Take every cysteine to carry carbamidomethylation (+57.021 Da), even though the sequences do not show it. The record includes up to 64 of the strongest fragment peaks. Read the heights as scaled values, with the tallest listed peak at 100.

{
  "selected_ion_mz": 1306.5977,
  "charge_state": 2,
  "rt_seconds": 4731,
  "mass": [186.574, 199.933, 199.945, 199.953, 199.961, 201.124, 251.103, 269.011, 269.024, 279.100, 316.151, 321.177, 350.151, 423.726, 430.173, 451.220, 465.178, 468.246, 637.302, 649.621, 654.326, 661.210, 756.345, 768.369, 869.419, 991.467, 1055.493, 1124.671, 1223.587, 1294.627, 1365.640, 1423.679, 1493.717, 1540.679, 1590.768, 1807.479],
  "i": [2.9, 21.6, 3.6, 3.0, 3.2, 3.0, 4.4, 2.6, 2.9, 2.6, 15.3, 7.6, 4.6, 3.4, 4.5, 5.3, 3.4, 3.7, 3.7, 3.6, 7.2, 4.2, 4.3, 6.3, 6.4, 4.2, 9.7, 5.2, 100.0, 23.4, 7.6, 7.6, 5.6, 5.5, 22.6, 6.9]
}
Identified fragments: 201.12 is b2, 251.10 is DY-CO internal, 279.10 is DY internal, 316.15 is b3, 321.18 is y3, 350.15 is YW internal, 430.17 is WQD internal, 451.22 is y4-NH3, 465.18 is DYW internal, 468.25 is y4, 637.30 is y5-NH3, 654.33 is y5, 756.35 is PAWTNW internal, 768.37 is y6, 869.42 is y7, 1055.49 is y8, 1223.59 is y10, 1294.63 is y11, 1493.72 is y14, 1540.68 is b15-NH3, 1590.77 is y15
Top hit: SIDYWQDNPAGAAPAWTNWFSSK
Estimated probability: 0.99
Could also be: none
Modifications: none
Bond coverage: 12 of 22
Protein: ABC transporter permease (FUT82_05585, A0A0B7H1P9)
Order not shown by the fragments: S1-I2, Y4-N8, A10-A12, P14-A15, S21-K23

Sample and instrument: Sample details: organism: Treponema phagedenis; material: cell pellet. Digest: trypsin. Which instrument? Q Exactive.